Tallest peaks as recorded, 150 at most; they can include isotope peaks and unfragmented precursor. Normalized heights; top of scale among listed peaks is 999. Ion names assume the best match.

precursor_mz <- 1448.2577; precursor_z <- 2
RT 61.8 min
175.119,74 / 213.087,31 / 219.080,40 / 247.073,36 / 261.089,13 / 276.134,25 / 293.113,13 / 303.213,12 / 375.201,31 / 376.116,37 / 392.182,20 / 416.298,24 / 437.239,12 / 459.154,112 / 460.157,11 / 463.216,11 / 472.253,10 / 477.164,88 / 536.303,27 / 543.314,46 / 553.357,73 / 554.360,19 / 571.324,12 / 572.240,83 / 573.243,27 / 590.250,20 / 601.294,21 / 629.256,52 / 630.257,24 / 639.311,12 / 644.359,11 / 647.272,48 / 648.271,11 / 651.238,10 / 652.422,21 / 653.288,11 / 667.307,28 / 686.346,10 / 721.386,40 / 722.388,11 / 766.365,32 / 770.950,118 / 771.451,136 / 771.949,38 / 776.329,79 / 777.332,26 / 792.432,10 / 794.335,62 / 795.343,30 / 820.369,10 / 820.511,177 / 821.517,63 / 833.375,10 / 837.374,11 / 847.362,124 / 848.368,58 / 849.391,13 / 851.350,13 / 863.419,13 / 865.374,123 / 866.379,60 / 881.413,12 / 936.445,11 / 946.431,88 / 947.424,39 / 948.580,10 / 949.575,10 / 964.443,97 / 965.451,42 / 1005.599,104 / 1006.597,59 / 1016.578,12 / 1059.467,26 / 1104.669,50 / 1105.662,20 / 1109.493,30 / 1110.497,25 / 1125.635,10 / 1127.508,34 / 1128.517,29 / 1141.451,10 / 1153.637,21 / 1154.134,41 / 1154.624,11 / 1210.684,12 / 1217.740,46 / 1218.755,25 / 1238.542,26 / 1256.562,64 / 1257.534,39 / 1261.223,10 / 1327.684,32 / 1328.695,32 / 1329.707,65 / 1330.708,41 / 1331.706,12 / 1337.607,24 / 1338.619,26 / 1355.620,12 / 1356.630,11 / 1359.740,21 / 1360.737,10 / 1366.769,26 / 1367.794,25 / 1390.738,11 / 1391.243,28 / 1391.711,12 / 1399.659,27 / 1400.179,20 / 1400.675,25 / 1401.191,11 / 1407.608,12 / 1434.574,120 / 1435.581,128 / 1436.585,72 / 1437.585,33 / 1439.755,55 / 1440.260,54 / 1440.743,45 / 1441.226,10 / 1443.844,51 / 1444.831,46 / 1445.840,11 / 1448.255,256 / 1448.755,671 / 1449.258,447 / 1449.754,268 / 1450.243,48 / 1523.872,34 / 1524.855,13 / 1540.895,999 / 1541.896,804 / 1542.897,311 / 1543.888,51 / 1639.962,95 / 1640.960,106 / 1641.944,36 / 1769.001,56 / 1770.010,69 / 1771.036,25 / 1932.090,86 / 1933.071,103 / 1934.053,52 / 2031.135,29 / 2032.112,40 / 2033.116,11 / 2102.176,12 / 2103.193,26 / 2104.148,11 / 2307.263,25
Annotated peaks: 175.119 [y1 +R]; 303.213 [y2 +K]; 416.298 [y3 +L]; 553.357 [y4 +H]; 652.422 [y5 +V]; 820.511 [y7 +PA]; 948.580 [y8 +Q]; 1005.599 [y9 +G]; 1104.669 [y10 +V]; 1217.740 [y11 +L]; 1443.844 [y13 +PE]; 1540.895 [y14 +P]; 770.950 [y14++]; 1639.962 [y15 +V]; 1769.001 [y16 +E]; 1932.090 [y17 +Y]; 2031.135 [y18 +V]; 2102.176 [y19 +A]; 1153.637 [y21++ +GF]; 1390.738 [y25++]; 247.073 [b2 +DM]; 376.116 [b3 +E]; 477.164 [b4 +T]; 590.250 [b5 +I]; 647.272 [b6 +G]; 794.335 [b7 +F]; 865.374 [b8 +A]; 964.443 [b9 +V]; 1127.508 [b10 +Y]; 1256.562 [b11 +E]; 1355.620 [b12 +V]; 1523.872 [y14-NH3]; 459.154 [b4-H2O]; 572.240 [b5-H2O]; 629.256 [b6-H2O]; 776.329 [b7-H2O]; 847.362 [b8-H2O]; 946.431 [b9-H2O]; 1109.493 [b10-H2O]; 1238.542 [b11-H2O]; 1337.607 [b12-H2O]; 219.080 [a2]; 936.445 [a9]; 1439.755 [precursor-NH3++]; 1448.255 [precursor++]; 261.089 [int ME]; 276.134 [int GFA]; 293.113 [int YE]; 375.201 [int GFAV]; 392.182 [int VYE]; 437.239 [int PPEL]; 463.216 [int AVYE]; 536.303 [int PPELV]; 460.157 [b4-H2O 13C]; 554.360 [y4 13C]; 573.243 [b5-H2O 13C]; 630.257 [b6-H2O 13C]; 648.271 [b6 13C]; 771.451 [y14++ 13C]; 771.949 [y14++ 13C2]; 777.332 [b7-H2O 13C]; 795.343 [b7 13C]; 821.517 [y7 13C]; 848.368 [b8-H2O 13C]; 866.379 [b8 13C]; 949.575 [y8 13C]; 965.451 [b9 13C]; 1006.597 [y9 13C]; 1110.497 [b10-H2O 13C]; 1128.517 [b10 13C]; 1154.134 [y21++ 13C]; 1338.619 [b12-H2O 13C]; 1356.630 [b12 13C]; 1391.243 [y25++ 13C]; 1440.260 [precursor-NH3++ 13C]; 1448.755 [precursor++ 13C]; 1449.258 [precursor++ 13C2]; 1449.754 [precursor++ 13C3]; 1541.896 [y14 13C]; 1542.897 [y14 13C2]; 1543.888 [y14 13C3]; 1640.960 [y15 13C]; 1770.010 [y16 13C]; 2103.193 [y19 13C]
Rank 1: DMETIGFAVYEVPPELVGQPAVHLKR
Assignment confidence: almost certain, 99%
Modified residues: none
Theoretical neutral mass: 2894.5001 Da
Precursor mass error: +0.3 ppm
Bond coverage: 23 of 25
Measured neutral mass: 2894.501 Da
Stretches of unproven order: P14-E15, P20-A21

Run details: Sample origin: Homo sapiens. Digestion protease: trypsin. Ions fragmented via HCD.